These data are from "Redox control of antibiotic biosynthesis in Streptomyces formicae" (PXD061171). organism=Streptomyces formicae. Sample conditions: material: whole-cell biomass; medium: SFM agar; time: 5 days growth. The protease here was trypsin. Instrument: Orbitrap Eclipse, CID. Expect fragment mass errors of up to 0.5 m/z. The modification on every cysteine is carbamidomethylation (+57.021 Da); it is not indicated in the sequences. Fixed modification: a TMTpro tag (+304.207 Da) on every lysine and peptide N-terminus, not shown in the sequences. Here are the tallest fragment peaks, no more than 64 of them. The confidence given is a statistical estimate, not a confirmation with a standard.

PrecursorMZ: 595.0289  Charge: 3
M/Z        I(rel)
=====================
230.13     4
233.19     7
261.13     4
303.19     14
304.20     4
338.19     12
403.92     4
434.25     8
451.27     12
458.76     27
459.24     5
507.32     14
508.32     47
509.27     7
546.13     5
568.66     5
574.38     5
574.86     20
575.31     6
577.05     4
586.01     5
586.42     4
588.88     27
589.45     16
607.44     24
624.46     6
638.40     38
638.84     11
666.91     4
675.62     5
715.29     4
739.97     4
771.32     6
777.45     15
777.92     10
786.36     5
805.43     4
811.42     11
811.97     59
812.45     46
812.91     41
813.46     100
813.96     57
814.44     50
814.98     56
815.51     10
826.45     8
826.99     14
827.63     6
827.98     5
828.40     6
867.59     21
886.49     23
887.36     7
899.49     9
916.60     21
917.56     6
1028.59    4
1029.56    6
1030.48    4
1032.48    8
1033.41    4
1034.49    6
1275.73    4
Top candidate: VRDLQPYVGK
Confidence in the match: very high, 99%
Mods: only the fixed ones
Elemental formula: C69[13C]14H137N17[15N]4O21
Share of listed intensity explained: 27%
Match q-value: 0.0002
Peak assignments:
| m/z | ion |
|---|---|
| 338.19 | b3^2 |
| 434.25 | y5^2 |
| 451.27 | y1 |
| 458.76 | b5^2 |
| 507.32 | b6^2 |
| 508.32 | y2 |
| 509.27 | y2 iso1 |
| 588.88 | b7^2 |
| 607.44 | y3 |
| 638.40 | b8^2 |
| 666.91 | b9^2 |
| 867.59 | y5 |
| 916.60 | b5 |
| 917.56 | b5 iso1 |
| 1275.73 | b8 |